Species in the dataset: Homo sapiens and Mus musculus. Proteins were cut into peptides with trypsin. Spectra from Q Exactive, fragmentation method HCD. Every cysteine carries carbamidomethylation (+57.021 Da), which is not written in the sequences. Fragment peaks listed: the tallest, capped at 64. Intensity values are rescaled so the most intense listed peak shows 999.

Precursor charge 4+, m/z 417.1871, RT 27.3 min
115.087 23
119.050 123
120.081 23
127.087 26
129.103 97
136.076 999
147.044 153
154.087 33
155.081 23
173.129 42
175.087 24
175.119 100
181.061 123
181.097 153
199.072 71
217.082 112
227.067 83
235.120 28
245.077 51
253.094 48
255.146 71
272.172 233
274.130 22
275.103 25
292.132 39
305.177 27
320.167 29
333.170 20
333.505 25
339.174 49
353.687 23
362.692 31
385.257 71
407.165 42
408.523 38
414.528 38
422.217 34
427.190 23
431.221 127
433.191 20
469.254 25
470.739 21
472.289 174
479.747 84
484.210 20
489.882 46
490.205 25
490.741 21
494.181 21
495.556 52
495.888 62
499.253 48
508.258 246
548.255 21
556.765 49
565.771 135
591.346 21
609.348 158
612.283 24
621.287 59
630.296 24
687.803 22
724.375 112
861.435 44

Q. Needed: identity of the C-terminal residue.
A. Arginine, R.

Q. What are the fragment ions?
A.
175.12,y1
272.17,y2
385.26,y3
472.29,y4
609.35,y5
305.18,y5++
724.38,y6
362.69,y6++
861.44,y7
431.22,y7++
479.75,y8++
320.17,y8+++
508.26,y9++
339.17,y9+++
565.77,y10++
630.30,y11++
687.80,y12++
292.13,b2
255.15,y2-NH3
353.69,y6-H2O++
422.22,y7-H2O++
470.74,y8-H2O++
499.25,y9-H2O++
556.77,y10-H2O++
621.29,y11-H2O++
275.10,b2-NH3
127.09,GP-CO internal
155.08,GP internal
217.08,DE-CO internal
227.07,DE-H2O internal
235.12,PH internal
245.08,DE internal
253.09,HD internal
407.17,DGPH internal
136.08,imm. Y

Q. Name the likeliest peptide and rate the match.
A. YQDEDGPHDHSLPR
Reliability: secure, 99%